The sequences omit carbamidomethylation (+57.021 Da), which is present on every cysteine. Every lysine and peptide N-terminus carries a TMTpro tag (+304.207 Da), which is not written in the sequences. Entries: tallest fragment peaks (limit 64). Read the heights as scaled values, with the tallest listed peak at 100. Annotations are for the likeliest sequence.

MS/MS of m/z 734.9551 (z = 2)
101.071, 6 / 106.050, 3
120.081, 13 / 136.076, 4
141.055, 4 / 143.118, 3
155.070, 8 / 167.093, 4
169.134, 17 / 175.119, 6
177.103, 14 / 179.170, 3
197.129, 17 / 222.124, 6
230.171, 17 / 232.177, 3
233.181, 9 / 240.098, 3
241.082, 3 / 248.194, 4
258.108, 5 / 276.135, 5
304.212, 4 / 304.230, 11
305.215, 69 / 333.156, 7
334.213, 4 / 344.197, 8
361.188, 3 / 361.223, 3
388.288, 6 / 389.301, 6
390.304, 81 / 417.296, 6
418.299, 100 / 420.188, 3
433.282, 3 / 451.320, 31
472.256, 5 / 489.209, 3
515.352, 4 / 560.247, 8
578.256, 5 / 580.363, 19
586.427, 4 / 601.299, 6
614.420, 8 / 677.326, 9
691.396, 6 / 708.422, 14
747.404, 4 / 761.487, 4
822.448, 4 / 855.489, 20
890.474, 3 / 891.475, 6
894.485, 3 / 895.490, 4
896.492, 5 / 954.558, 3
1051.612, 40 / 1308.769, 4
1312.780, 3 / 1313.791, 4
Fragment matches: [(451.32, "y1"), (580.36, "y2"), (708.42, "y3"), (855.49, "y4"), (954.56, "y5"), (1051.61, "y6"), (418.30, "b1"), (515.35, "b2"), (614.42, "b3"), (761.49, "b4"), (691.40, "y3-NH3"), (390.30, "a1"), (586.43, "a3"), (169.13, "internal PV-CO"), (197.13, "internal PV"), (240.10, "internal QE-H2O"), (258.11, "internal QE"), (276.14, "internal FQ"), (344.20, "internal PVF"), (472.26, "internal PVFQ"), (601.30, "internal PVFQE"), (101.07, "Q immonium"), (120.08, "F immonium"), (305.22, "intact tag")]
Proposed peptide: IPVFQEK - 99%
Mods: only the fixed ones
Chemical formula: C57[13C]14H115N11[15N]4O17
Mass error: +0.7 ppm
Species: Homo sapiens
Measured neutral mass: 1467.896 Da

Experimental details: The specimen is from Homo sapiens. Sample details: strain: HEK293; material: cells; fraction: 18. Cleaved with trypsin. Recorded with HCD fragmentation (instrument: Q Exactive).